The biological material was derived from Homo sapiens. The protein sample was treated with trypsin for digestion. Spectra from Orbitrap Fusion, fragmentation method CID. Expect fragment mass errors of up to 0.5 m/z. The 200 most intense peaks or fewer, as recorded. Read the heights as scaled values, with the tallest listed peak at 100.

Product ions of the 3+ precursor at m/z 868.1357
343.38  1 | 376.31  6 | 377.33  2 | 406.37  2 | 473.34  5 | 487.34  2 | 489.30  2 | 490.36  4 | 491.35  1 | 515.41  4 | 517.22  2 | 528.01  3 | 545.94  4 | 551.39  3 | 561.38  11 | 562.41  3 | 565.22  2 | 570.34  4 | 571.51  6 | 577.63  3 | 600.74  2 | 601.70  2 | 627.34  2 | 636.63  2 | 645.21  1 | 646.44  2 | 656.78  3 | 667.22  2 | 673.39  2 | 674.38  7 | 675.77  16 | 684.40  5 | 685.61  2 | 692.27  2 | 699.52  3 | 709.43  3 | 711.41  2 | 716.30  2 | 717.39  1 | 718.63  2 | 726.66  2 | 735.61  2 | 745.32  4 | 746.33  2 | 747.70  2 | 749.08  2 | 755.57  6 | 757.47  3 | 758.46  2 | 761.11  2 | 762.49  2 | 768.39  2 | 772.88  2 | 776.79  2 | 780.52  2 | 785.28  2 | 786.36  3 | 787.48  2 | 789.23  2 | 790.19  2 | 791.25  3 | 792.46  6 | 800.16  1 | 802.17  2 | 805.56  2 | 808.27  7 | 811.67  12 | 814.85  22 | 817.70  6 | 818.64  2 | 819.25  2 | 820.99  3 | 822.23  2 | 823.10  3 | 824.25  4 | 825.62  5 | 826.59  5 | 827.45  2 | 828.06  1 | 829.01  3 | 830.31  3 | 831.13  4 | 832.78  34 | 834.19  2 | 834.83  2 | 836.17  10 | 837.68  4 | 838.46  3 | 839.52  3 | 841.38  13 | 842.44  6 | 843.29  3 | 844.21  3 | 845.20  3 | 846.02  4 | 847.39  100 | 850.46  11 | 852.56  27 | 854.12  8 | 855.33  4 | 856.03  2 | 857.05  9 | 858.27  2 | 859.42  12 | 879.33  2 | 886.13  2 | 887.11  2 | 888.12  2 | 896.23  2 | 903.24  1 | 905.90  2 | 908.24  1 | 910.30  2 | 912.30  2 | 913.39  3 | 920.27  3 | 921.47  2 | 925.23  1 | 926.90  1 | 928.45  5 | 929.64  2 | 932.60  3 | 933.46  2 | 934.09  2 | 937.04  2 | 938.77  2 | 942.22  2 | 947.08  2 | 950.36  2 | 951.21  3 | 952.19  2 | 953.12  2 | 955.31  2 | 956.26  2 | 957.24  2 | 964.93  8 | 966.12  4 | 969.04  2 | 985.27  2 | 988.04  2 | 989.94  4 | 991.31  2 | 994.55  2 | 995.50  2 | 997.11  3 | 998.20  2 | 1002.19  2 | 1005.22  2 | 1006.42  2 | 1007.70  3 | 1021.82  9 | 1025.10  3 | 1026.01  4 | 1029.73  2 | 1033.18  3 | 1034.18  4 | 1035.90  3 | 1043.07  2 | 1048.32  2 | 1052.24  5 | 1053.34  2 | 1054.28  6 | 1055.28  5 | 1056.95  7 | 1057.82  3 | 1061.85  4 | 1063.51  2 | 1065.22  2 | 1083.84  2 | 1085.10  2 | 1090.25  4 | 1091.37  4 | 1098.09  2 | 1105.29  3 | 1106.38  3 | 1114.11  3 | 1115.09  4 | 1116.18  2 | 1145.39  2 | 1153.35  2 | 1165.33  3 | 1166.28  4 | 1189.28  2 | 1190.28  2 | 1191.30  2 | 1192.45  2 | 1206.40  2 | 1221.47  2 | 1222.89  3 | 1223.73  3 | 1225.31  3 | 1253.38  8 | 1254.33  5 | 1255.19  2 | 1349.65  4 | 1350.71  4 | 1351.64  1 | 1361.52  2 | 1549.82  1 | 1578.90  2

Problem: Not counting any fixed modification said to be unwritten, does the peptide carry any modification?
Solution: Yes. Modification(s): a TMT 6/10/11-plex tag on the N-terminus, oxidation on M4 and a TMT 6/10/11-plex tag on K20.

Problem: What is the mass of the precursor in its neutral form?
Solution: Result 2601.385 Da; calc: (m/z − 1.00728) × 3.

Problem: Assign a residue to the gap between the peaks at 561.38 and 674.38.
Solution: They sit 113.00 apart, and that matches leucine or isoleucine (L/I) (residue mass 113.08).

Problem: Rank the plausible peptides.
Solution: [TMT6plex]-EGAM[Oxidation]SAQLGYPVVGWHIANK[TMT6plex]
Estimated probability: 99%

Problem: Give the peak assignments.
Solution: 675.77 = b11^2+ or y10^2+, 811.67 = y5, 561.38 = y3, 1021.82 = b17^2+, 674.38 = y4, 376.31 = y1, 792.46 = b6, 1350.71 = b11, 490.36 = y2, 562.41 = y3 13C, 377.33 = y1 13C, 491.35 = y2 13C, 1351.64 = b11 13C